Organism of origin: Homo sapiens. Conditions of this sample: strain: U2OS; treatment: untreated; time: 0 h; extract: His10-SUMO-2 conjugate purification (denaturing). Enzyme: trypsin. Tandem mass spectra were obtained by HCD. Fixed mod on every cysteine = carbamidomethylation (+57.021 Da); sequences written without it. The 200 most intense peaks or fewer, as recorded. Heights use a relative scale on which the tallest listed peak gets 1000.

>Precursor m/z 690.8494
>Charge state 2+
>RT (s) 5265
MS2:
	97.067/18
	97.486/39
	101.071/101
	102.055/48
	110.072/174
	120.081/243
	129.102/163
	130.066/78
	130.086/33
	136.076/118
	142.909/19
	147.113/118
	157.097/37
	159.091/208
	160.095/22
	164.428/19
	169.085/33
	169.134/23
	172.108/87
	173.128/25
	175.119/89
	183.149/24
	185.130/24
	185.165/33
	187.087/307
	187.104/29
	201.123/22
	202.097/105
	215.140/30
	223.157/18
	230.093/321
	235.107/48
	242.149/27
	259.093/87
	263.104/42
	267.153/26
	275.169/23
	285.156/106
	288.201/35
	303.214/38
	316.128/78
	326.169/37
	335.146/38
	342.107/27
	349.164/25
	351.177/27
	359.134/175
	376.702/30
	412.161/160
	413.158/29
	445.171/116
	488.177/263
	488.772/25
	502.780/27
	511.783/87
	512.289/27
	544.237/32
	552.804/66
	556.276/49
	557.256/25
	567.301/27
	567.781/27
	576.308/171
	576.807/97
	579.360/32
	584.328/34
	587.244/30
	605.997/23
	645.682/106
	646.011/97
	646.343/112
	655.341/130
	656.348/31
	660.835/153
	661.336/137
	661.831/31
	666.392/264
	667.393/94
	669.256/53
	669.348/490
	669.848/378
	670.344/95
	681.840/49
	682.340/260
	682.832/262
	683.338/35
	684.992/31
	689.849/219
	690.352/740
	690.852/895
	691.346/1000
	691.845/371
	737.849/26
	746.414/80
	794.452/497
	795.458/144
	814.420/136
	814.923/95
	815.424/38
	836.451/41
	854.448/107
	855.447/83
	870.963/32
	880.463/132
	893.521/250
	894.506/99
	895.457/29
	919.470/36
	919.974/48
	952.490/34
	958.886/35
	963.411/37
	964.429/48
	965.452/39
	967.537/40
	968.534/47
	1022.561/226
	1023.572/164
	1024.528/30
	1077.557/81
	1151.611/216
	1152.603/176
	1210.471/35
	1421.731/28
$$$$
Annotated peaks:
ion	m/z
y1 +K	147.113
y2 +R	303.214
y4 +YI	579.360
y5 +S	666.392
y6 +Q	794.452
y7 +V	893.521
y8 +E	1022.561
y8++	511.783
y9 +E	1151.611
y9++	576.308
b1 +(carb)-W	230.093
b2 +E	359.134
b3 +E	488.177
b4 +V	587.244
y1-H2O	129.102
y1-NH3	130.086
y8-H2O++	502.780
y9-H2O++	567.301
a1	202.097
parent-H2O++	681.840
parent-NH3++	682.340
parent++	690.852
Q immonium	101.071
E immonium	102.055
Y immonium	136.076
W immonium	159.091
W immonium isotope	160.095
y8++ isotope	512.289
y9++ isotope	576.807
y5 isotope	667.393
y6 isotope	795.458
y8 isotope	1023.572
Proposed peptides:
* (carb)-WEEVQSYIRK [almost certain]
Theoretical neutral mass: 1379.6834 Da
Protein: Kinectin (KTN1, Q86UP2)
Protein positions: 497-506
Organism: Homo sapiens
Order not shown by the fragments: Y7-I8